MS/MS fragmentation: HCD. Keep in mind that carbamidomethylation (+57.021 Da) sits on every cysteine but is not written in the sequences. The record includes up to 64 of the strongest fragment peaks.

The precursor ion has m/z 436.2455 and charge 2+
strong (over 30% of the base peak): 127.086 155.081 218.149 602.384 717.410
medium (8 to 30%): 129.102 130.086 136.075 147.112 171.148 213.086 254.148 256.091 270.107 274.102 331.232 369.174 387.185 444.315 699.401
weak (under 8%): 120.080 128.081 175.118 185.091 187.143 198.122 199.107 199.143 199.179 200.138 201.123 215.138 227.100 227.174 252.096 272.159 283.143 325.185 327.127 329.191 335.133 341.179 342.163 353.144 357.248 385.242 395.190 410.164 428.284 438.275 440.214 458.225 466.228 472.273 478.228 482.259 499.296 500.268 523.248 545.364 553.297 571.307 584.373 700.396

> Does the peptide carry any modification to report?
Nope.

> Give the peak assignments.
y1 +K at 147.112; y2 +A at 218.149; y3 +L at 331.232; y4 +L at 444.315; y5 +T at 545.364; y6 +G at 602.384; y7 +D at 717.410; b2 +GP at 155.081; b3 +D at 270.107; b4 +G at 327.127; y1-H2O at 129.102; y1-NH3 at 130.086; y2-H2O at 200.138; y2-NH3 at 201.123; y6-H2O at 584.373; y7-H2O at 699.401; b3-H2O at 252.096; b5-H2O at 410.164; b6-H2O at 523.248; a2 at 127.086; internal PD-CO at 185.091; internal TL-CO at 187.143; internal LL-CO at 199.179; internal PD at 213.086; internal TL at 215.138; internal LL at 227.174; internal GTL-H2O at 254.148; internal DGT-H2O at 256.091; internal GTL at 272.159; internal DGT at 274.102; internal GTLL at 385.242; internal DGTL at 387.185

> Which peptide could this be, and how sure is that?
GPDGTLLAK
Reliability: confident

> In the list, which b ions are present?
b2, b3 and b4.